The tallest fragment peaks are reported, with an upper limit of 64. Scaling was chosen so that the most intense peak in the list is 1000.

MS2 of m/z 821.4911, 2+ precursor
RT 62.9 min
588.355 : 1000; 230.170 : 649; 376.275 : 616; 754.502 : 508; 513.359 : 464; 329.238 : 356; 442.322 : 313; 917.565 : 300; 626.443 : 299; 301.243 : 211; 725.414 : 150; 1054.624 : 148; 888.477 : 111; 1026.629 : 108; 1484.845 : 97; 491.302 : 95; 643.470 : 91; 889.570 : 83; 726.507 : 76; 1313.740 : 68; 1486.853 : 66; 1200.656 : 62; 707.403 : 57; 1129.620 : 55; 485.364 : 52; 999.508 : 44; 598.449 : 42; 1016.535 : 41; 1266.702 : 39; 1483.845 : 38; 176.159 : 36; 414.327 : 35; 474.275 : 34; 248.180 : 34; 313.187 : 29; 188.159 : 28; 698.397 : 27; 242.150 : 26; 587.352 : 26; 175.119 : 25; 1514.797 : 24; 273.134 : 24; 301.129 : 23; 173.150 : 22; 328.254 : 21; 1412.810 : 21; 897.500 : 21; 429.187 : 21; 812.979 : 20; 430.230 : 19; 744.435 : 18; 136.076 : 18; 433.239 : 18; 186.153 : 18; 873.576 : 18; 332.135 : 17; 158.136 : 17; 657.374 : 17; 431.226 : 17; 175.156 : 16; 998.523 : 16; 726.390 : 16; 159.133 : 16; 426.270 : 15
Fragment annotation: 588.36 (y3); 230.17 (tag ion); 376.28 (y1); 754.50 (b5); 513.36 (b3); 329.24 (b1); 442.32 (b2); 917.57 (b6); 626.44 (b4); 301.24 (a1); 725.41 (y4); 1054.62 (b7); 888.48 (y5); 1026.63 (a7); 491.30 (y2); 889.57 (a6); 726.51 (a5); 1313.74 (y9); 1200.66 (y8); 707.40 (y4-H2O); 1129.62 (y7); 485.36 (a3); 999.51 (y6-NH3); 598.45 (a4); 1016.54 (y6); 1266.70 (b9); 414.33 (a2); 474.28 (y2-NH3); 313.19 (internal ALQ); 242.15 (internal LQ); 273.13 (internal YH-CO); 301.13 (internal YH); 429.19 (internal QYH); 812.98 (precursor-NH3(2+)); 136.08 (Y immonium); 657.37 (y9(2+)); 998.52 (y6-H2O); 426.27 (internal LALQ)
What it could be:
  (tmt)-VLALQYHPDK(tmt)	high, 99%
Modifications: a TMT 6/10/11-plex tag on the N-terminus and a TMT 6/10/11-plex tag on K10
Formula: C71[13C]8H126N16[15N]2O19
Monoisotopic mass: 1640.9656 Da
Explained intensity: 89%
Bonds covered: 9 of 9
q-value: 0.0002
Neutral mass: 1640.968 Da

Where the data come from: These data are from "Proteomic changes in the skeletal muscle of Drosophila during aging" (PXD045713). The analysed material came from Drosophila melanogaster. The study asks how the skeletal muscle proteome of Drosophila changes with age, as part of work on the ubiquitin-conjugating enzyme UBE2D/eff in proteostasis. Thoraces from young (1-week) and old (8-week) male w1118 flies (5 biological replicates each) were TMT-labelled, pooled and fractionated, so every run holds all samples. The sample: run type: fraction series; strain: w1118; material: thorax (skeletal muscle), male; mixed conditions: age 1 week and 8 weeks; fraction: 9. The proteins had been digested by trypsin. Instrument and fragmentation method: Orbitrap Fusion, HCD.